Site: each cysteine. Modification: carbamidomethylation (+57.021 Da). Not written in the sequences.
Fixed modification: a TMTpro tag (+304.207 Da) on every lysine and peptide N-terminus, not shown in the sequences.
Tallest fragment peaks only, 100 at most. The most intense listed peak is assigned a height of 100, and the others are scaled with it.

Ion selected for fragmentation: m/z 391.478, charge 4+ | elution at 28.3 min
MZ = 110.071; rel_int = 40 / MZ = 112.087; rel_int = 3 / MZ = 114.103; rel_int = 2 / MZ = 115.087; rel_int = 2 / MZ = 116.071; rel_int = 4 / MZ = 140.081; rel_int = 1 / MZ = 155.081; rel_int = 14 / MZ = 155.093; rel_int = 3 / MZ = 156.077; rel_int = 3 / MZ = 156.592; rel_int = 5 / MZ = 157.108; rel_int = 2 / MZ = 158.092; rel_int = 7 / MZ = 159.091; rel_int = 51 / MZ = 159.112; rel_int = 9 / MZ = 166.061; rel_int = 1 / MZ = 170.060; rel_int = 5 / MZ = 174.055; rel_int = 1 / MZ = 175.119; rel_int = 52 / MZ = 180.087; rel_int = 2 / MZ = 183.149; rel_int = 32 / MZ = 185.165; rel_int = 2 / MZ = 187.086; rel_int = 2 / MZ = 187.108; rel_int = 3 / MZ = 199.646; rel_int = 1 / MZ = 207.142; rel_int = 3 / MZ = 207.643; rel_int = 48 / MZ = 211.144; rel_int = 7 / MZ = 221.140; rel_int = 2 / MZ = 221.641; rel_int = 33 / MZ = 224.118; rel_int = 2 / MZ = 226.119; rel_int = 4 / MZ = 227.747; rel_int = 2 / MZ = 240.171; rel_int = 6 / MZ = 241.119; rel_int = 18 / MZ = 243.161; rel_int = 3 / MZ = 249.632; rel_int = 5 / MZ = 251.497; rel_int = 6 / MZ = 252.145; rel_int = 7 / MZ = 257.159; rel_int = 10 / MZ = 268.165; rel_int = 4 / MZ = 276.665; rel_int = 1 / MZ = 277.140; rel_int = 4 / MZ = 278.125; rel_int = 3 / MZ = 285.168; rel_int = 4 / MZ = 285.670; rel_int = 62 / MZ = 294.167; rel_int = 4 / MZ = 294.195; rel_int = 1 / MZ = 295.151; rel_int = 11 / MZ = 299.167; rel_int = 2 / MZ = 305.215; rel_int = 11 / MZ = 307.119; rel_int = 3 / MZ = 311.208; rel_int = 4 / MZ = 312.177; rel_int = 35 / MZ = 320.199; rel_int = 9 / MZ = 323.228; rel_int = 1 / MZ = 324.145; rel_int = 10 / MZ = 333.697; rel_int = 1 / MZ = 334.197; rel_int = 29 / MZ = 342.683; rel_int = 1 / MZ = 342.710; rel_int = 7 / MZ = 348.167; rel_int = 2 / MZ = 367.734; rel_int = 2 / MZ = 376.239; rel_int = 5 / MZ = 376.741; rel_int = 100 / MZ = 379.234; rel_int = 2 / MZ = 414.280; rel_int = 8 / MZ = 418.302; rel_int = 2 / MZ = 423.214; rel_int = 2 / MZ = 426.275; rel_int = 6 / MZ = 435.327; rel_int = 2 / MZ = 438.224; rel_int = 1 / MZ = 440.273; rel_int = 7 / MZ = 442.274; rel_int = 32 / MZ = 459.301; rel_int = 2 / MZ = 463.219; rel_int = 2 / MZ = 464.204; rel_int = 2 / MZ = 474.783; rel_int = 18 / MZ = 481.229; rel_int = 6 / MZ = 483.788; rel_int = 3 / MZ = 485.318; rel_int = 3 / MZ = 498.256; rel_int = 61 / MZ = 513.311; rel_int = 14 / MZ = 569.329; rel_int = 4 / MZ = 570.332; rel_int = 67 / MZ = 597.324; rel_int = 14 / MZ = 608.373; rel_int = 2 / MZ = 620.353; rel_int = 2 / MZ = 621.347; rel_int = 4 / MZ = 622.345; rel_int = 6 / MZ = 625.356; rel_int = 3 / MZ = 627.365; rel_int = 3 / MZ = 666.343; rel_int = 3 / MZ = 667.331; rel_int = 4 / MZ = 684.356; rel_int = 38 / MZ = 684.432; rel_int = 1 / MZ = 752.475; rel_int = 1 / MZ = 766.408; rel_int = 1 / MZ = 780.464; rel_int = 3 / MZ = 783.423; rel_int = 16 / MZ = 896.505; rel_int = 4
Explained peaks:
ion	m/z
y1	175.12
y2	312.18
y2^2	156.59
y3	498.26
y3^2	249.63
y4	597.32
y4^2	299.17
y5	684.36
y5^2	342.68
y6	783.42
y7	896.51
b1	442.27
b1^2	221.64
b2	513.31
b2^2	257.16
b3	570.33
b3^2	285.67
b4^2	334.20
b5	780.46
b6^2	440.27
b7^2	483.79
y1-H2O	157.11
y1-NH3	158.09
y2-H2O	294.17
y2-NH3	295.15
y3-NH3	481.23
y3-NH3^2	241.12
y5-H2O	666.34
y5-NH3	667.33
y6-NH3	766.41
b3-H2O^2	276.67
b7-H2O^2	474.78
a1	414.28
a2	485.32
a5	752.48
int(GP)	155.08
int(VS-CO)	159.11
int(PI-CO)	183.15
int(VS)	187.11
int(PI)	211.14
int(AGP)	226.12
int(GPI)	268.17
int(WH)	324.15
int(VWH)	423.21
imm. H	110.07
imm. R-NH3	112.09
imm. W	159.09
intact tag	305.22
Peptide: HAGPIVSVWHR (99%)
PTMs: only the fixed ones | Elemental formula: C66[13C]7H112N20[15N]2O16 | Monoisotopic mass: 1561.8802 Da | Intensity explained: 72% | Backbone bonds with an ion: 10 of 10 | Precursor neutral mass: 1561.883 Da

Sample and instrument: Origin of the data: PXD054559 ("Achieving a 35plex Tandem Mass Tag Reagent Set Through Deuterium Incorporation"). The material is from Homo sapiens. Experimental condition: material: cells. Proteins were digested with trypsin. The method of fragmentation was HCD.